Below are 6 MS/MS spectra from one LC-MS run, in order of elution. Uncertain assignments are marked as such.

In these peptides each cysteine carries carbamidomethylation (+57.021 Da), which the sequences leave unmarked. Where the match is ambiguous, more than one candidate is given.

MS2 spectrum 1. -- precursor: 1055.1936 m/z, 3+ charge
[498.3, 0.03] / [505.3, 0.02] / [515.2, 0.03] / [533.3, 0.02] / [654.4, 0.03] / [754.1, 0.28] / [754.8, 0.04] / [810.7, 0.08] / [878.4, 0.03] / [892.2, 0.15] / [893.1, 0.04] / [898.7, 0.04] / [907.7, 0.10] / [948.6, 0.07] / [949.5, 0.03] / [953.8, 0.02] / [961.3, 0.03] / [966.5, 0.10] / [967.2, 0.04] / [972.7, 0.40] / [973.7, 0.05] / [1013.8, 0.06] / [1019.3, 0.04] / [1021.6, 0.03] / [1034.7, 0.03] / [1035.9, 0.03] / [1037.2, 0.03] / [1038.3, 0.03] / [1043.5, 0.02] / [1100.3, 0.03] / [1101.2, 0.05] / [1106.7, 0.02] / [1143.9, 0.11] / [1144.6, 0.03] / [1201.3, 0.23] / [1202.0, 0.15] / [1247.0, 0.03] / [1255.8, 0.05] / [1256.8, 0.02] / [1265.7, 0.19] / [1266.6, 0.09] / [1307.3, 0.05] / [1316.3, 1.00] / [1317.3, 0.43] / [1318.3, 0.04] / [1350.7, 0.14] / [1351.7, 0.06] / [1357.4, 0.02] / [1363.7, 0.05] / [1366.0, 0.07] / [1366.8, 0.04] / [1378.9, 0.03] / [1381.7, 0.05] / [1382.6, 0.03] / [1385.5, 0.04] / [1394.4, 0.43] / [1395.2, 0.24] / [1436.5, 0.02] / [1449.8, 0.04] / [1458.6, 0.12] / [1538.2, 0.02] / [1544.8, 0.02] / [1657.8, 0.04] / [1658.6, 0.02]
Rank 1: TFQGVTEDSSSEIYLRPETAQGIFVNFK
How sure: 0.99
Molecular formula: C142H215N35O47 | Theoretical neutral mass: 3162.5510 Da | Share of listed intensity explained: 66% | Protein match: Glycine--tRNA ligase (glyQS, A0AAC9QTM0) | Position in protein: 156-183
Explained peaks: b5-H2O 515.2; b5 533.3; y5 654.4; y13++ 754.1; y14++ 810.7; b8 878.4; y15++ 892.2; b16++ 907.7; y26-H2O+++ 966.5; y26+++ 972.7; y19++ 1100.3; y20++ 1143.9; y21++ 1201.3; b23++ 1255.8; y22++ 1265.7; y23++ 1316.3; y12 1350.7; y12 isotope 1351.7; b13-H2O 1363.7; y24++ 1366.0; b25++ 1378.9; b13 1381.7; b13 isotope 1382.6; y25++ 1394.4; y26++ 1458.6; b14 1544.8; b15 1657.8; b15 isotope 1658.6

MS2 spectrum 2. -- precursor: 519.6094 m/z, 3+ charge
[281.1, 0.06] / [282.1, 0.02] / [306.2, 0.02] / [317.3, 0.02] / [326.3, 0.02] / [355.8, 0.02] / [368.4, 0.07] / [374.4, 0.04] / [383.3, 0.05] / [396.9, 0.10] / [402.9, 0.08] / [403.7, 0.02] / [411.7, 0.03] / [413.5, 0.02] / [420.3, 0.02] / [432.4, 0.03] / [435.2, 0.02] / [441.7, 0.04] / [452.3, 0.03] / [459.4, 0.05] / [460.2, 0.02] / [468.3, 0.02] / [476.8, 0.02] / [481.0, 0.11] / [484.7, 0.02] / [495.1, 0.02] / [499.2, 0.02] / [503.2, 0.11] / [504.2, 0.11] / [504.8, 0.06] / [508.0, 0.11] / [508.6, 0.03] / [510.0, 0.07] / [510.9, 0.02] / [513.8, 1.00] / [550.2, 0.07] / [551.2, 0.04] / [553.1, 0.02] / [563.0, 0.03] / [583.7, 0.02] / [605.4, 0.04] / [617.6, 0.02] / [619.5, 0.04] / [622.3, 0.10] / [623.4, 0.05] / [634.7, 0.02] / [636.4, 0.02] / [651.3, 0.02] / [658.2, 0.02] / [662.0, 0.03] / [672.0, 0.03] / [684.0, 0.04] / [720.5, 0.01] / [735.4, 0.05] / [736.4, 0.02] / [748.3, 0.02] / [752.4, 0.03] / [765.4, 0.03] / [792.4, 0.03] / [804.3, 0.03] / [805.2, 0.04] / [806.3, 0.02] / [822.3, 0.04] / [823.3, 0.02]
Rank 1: VPAAIVALGNTDEMR
How sure: 0.99
Molecular formula: C66H113N19O22S | Theoretical neutral mass: 1555.8028 Da | Share of listed intensity explained: 51%
Explained peaks: b9++ 396.9; y7++ 411.7; b5 452.3; y8++ 468.3; b11++ or y9++ 504.2; prec-H2O+++ 513.8; y4 550.2; b7 622.3; b7 isotope 623.4; y5 651.3; b8 735.4; b8 isotope 736.4; y6 765.4; b9 792.4; y7 822.3; y7 isotope 823.3

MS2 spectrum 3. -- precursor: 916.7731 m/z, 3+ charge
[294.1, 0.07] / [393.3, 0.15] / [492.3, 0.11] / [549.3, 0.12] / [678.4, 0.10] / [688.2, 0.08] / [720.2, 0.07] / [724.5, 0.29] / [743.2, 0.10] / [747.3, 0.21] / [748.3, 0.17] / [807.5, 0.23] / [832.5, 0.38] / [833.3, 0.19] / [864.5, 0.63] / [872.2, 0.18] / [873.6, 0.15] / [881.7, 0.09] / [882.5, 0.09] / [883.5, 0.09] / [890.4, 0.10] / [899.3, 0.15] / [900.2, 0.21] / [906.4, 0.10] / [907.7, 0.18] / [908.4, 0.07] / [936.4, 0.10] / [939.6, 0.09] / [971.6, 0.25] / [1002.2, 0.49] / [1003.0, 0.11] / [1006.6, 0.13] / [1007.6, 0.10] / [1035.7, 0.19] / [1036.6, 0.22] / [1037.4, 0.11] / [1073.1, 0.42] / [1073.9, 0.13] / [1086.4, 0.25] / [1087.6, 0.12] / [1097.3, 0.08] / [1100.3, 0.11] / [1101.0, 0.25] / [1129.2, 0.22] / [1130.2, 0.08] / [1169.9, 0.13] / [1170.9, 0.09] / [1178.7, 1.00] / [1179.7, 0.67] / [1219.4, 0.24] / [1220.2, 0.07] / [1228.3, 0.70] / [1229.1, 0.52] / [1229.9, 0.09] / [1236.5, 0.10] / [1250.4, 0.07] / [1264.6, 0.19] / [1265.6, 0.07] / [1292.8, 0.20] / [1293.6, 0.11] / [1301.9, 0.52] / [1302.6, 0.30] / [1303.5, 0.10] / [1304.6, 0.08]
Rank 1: RTVAEMPAEQEEIEEAQEEGVVFK
How sure: 0.99
Molecular formula: C117H186N30O44S | Theoretical neutral mass: 2747.2960 Da | Share of listed intensity explained: 38%
Explained peaks: y2 294.1; y3 393.3; y4 492.3; y5 549.3; y6 678.4; b6 688.2; b13++ 743.2; y7 or b14++ 807.5; b15++ 872.2; b16++ 907.7; b17++ 971.6; y9 1006.6; y9 isotope 1007.6; b19++ 1101.0; b20++ 1129.2; b21++ 1178.7; b22++ 1228.3; y11 1264.6; y11 isotope 1265.6; b23-H2O++ 1292.8; b23++ 1301.9

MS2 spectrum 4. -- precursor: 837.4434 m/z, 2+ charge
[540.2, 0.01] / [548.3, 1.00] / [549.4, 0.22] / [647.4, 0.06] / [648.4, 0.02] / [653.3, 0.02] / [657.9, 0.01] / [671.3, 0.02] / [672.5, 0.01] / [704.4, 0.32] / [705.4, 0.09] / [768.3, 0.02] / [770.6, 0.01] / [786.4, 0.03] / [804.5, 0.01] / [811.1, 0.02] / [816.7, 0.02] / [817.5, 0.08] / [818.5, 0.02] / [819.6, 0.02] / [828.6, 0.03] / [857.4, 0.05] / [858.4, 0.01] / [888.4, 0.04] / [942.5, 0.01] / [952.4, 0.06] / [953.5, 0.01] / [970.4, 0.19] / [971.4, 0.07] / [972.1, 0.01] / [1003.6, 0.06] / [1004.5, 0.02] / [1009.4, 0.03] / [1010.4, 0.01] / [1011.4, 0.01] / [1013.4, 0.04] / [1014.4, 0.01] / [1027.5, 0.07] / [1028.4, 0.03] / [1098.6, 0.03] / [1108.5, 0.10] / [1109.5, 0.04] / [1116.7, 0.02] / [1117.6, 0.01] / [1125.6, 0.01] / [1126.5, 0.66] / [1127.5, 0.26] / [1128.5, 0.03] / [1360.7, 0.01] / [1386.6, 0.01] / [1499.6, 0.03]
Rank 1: EALDELDALGVPYIR
How sure: 0.99
Molecular formula: C75H120N18O25 | Theoretical neutral mass: 1672.8672 Da | Share of listed intensity explained: 93%
Explained peaks: b5-H2O 540.2; y4 548.3; y4 isotope 549.4; y5 647.4; y5 isotope 648.4; b6-H2O 653.3; b6 671.3; y6 704.4; y6 isotope 705.4; b7-H2O 768.3; b7 786.4; y7 817.5; y7 isotope 818.5; prec-H2O++ 828.6; b8 857.4; b8 isotope 858.4; y8 888.4; b9-H2O 952.4; b9-H2O isotope 953.5; b9 970.4; b9 isotope 971.4; y9 1003.6; y9 isotope 1004.5; b10-H2O 1009.4; b10-H2O isotope 1010.4; b10 1027.5; b10 isotope 1028.4; b11-H2O 1108.5; b11-H2O isotope 1109.5; y10 1116.7; y10 isotope 1117.6; b11 1126.5; b11 isotope 1127.5; b13 1386.6; b14 1499.6

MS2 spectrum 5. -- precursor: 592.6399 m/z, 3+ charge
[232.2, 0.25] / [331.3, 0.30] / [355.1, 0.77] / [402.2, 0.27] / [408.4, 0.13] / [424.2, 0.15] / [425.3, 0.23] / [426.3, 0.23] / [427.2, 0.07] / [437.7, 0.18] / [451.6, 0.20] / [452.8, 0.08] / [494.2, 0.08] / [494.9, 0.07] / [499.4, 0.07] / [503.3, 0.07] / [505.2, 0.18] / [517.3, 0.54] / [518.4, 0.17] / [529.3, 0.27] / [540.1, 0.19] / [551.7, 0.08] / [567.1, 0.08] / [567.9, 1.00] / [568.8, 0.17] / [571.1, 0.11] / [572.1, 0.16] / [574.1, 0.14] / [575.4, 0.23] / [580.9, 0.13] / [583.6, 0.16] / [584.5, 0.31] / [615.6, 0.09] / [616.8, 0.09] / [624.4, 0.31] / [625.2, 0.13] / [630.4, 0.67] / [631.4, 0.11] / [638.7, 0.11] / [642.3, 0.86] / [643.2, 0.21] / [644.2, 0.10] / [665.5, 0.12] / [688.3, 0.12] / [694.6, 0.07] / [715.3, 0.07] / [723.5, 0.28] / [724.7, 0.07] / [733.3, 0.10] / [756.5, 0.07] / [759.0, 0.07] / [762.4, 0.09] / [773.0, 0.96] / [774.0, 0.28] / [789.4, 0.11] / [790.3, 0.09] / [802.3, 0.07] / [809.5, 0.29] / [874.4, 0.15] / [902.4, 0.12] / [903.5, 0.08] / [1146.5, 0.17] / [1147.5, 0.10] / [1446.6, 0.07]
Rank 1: SAPCIIFIDEIDAVGR
How sure: 0.99
Molecular formula: C78H126N20O25S | Theoretical neutral mass: 1774.8924 Da | Share of listed intensity explained: 60% | Protein match: ATP-dependent zinc metalloprotease FtsH (ftsH, A0AAC9QTL7) | Position in protein: 255-270
Explained peaks: y2 232.2; y3 331.3; y4 402.2; y8++ 437.7; b8++ 451.6; y9++ 494.2; y5 517.3; y5 isotope 518.4; b5 529.3; y10++ 567.9; b10++ 574.1; y11-H2O++ 615.6; y11++ 624.4; y6 or b11++ 630.4; b6 642.3; b6 isotope 643.2; b12++ 688.3; b13++ 723.5; b14++ 773.0; b7 789.4; y14++ 809.5; y8 874.4; b8 902.4; b8 isotope 903.5; b10 1146.5; b10 isotope 1147.5

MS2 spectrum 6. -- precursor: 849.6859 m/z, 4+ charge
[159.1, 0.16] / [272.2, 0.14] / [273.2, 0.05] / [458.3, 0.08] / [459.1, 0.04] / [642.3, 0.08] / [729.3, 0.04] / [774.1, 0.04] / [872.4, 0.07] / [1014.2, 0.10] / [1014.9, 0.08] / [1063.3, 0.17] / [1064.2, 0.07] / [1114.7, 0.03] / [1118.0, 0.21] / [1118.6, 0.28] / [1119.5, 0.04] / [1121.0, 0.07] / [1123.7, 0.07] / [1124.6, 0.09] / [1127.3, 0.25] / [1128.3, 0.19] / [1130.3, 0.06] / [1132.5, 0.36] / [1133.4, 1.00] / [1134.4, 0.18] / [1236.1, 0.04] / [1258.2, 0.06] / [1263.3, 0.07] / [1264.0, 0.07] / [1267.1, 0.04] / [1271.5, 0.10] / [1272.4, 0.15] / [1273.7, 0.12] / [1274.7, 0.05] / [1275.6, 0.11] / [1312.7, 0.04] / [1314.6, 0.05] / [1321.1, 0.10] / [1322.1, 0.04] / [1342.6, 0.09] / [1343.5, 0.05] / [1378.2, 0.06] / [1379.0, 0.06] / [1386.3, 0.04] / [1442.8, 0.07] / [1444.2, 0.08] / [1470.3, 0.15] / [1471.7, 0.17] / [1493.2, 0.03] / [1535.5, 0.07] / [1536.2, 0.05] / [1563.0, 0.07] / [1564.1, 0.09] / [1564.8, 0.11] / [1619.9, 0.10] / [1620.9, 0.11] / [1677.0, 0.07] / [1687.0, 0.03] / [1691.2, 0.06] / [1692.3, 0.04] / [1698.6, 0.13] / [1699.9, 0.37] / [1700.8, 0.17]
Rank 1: LPEGVEMVMPGDNVEMEITLITPIAIEEGLR
How sure: 0.35
Alternatives: DM(ox)GIVTIKVNGYAQGNVAYEGAIEEHFGLKR (confidence 0.10)
Different peptides fit this precursor.
Explained peaks (first sequence): y18++ 1014.2; y23++ 1271.5; y24++ 1321.1; y25++ 1386.3

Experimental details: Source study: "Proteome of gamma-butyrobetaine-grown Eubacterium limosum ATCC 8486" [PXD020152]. The specimen is from Eubacterium limosum. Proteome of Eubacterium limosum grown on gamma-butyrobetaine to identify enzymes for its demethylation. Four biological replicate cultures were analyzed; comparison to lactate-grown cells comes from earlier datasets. Cells lysed (RIPA, urea/thiourea), TCA precipitated, reduced, alkylated, trypsin digested; online 2D LC (high-pH C18 in 8 fractions, then low-pH C18) on Orbitrap Fusion, data-dependent MS/MS. Recorded for this sample: strain: ATCC 8486; genome: CP019962.1; material: cells; treatment: gamma-butyrobetaine as growth substrate; dose: 50 mM; medium: defined anaerobic low salt medium. The digestion used trypsin. Source instrument: Orbitrap Fusion. MS2 resolution: low (0.5 m/z tolerance).